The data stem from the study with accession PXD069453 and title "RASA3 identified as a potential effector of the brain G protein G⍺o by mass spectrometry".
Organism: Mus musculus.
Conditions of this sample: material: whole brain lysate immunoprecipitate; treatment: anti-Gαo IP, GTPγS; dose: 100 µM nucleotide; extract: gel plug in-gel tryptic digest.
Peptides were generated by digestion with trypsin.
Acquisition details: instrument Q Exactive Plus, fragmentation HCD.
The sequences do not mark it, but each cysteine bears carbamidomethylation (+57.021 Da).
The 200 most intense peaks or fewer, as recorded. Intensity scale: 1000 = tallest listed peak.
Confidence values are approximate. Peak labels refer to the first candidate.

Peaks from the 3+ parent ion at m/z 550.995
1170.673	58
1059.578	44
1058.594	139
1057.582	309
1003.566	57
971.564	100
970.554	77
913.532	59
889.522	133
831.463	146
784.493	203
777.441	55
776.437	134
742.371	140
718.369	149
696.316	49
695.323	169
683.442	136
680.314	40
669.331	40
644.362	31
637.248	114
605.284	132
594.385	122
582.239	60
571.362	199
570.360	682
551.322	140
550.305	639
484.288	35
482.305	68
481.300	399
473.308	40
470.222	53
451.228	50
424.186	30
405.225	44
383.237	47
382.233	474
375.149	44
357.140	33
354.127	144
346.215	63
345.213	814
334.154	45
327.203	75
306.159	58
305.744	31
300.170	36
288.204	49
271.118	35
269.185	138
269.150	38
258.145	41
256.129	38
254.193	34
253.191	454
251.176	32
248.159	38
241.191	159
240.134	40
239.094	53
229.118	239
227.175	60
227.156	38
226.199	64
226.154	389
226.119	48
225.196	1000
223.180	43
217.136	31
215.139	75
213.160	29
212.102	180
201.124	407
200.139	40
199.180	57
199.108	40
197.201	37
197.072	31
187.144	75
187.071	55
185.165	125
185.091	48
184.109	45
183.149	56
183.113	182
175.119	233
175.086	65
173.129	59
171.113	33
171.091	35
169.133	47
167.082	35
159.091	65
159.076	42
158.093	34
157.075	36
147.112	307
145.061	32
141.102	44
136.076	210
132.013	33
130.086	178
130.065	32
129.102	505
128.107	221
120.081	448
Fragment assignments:
y1-H2O	129.102
y1-NH3	130.086
int(SG)	145.061
y1	147.112
int(GE-CO)	159.076
int(PT-CO)	171.113
int(LS-CO)	173.129
int(LS-H2O)	183.113
int(VL-CO)	185.165
int(GE)	187.071
int(TL-CO)	187.144
int(PT)	199.108
int(LS)	201.124
int(VL)	213.160
int(TL)	215.139
a2	225.196
int(PK)	226.154
a2 13C	226.199
int(PK) 13C	227.156
int(EV)	229.118
int(LSG-H2O)	240.134
y2	248.159
b2	253.191
b2 13C	254.193
int(LSG)	258.145
y3-H2O	327.203
y3	345.213
y3 13C	346.215
int(SGET)	375.149
b3	382.233
b3 13C	383.237
y4	473.308
b4	481.300
b4 13C	482.305
y5	570.360
y5 13C	571.362
b5	594.385
y6	683.442
y7	784.493
y8	913.532
y9	970.554
y10	1057.582
y10 13C	1058.594
y11	1170.673
Top hit: (+26.02)-LLEVLSGETLPKPTK (fairly high, 90%)
Calculated mass: 1649.9604 Da; Matched intensity: 60%; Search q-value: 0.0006; Protein: Spectrin beta chain (Sptbn2, Q68FG2); Protein positions: 94-108; Species: Mus musculus; Observed mass: 1649.963 Da; Order not shown by the fragments: L1-L2